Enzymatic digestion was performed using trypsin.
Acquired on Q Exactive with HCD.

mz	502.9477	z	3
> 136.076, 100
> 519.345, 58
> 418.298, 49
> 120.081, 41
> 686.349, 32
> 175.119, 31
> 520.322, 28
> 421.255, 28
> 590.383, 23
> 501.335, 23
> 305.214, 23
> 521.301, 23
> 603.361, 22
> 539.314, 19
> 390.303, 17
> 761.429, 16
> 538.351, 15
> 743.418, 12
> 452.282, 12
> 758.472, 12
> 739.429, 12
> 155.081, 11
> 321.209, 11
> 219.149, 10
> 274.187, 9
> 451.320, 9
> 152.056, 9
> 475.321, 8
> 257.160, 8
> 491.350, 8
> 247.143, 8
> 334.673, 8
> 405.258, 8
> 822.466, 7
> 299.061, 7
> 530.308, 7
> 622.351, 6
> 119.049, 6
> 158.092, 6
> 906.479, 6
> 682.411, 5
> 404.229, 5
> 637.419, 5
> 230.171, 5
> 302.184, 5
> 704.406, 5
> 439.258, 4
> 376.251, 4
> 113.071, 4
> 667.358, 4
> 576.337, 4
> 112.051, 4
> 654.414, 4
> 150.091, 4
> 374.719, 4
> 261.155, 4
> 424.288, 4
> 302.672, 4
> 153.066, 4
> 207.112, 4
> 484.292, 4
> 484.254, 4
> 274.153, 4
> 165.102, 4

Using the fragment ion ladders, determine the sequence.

Charge 3+ and m/z 502.9477 put the neutral mass of the precursor at 1505.821 Da.

Reading from the C-terminal end, the y series starts at water plus a proton (19.018):
y1 175.119: +156.101 = R
y2 274.187: +99.068 = V
y3 421.255: +147.068 = F
y4 520.322: +99.067 = V
y5 667.358: +147.036 = M(+15.99)
From the final y ion to the whole peptide (MH+): 839.47 = residues left unassigned

b series | from N-terminus | start H+ (1.007):
b1 418.298: +417.291 = L/I with the terminal +304.21
b2 519.345: +101.047 = T
b3 682.411: +163.066 = Y
b4 739.429: +57.018 = G

Given the precursor mass, the b ion at 739.429 and the y ion at 667.358 break bonds that are 101.05 apart: T

The matching peptide is (+304.21)-LTYGTM(+15.99)VFVR; 1505.824 Da is its calculated mass. The mass differences alone cannot distinguish L from I.

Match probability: 99%
Ion assignments: 120.08 -> F immonium, 136.08 -> Y immonium, 158.09 -> y1-NH3, 175.12 -> y1, 219.15 -> int(VF-CO), 247.14 -> int(VF), 257.16 -> y2-NH3, 274.19 -> y2, 305.21 -> cleaved tag, 390.30 -> a1, 404.23 -> y3-NH3, 418.30 -> b1, 421.26 -> y3, 491.35 -> a2, 501.34 -> b2-H2O, 519.35 -> b2, 520.32 -> y4, 603.36 -> y5-CH4SO, 654.41 -> a3, 667.36 -> y5, 682.41 -> b3, 704.41 -> y6-CH4SO, 739.43 -> b4, 761.43 -> y7-CH4SO, 822.47 -> b5-H2O